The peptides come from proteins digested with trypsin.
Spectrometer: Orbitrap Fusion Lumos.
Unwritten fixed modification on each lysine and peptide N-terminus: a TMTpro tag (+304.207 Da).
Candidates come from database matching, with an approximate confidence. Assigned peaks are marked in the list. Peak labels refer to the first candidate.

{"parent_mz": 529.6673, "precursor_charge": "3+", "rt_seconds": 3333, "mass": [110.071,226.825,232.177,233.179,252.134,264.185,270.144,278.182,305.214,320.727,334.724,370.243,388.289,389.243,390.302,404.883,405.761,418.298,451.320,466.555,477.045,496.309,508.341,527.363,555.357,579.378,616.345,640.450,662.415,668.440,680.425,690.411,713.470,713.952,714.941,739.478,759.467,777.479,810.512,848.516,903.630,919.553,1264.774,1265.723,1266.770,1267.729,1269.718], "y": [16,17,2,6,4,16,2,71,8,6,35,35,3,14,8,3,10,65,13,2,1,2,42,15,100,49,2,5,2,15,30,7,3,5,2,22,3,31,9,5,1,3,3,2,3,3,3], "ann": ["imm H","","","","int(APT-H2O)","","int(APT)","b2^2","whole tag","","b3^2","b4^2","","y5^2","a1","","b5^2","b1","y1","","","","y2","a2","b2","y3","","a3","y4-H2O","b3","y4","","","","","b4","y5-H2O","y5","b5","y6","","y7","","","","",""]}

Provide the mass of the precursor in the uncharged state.
Neutral mass = 3 × (m/z − 1.00728) = 1585.980 Da.

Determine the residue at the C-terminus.
Lysine, written K.

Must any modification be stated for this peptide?
No, none.

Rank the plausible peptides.
LHIAAPTAGK (very strong, 99%)

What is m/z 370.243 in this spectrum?
It is b4^2 at m/z 370.243: the first 4 residues (LHIA), charge 2+.

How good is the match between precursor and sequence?
The error is 0.0 ppm relative to the theoretical m/z of 529.6673.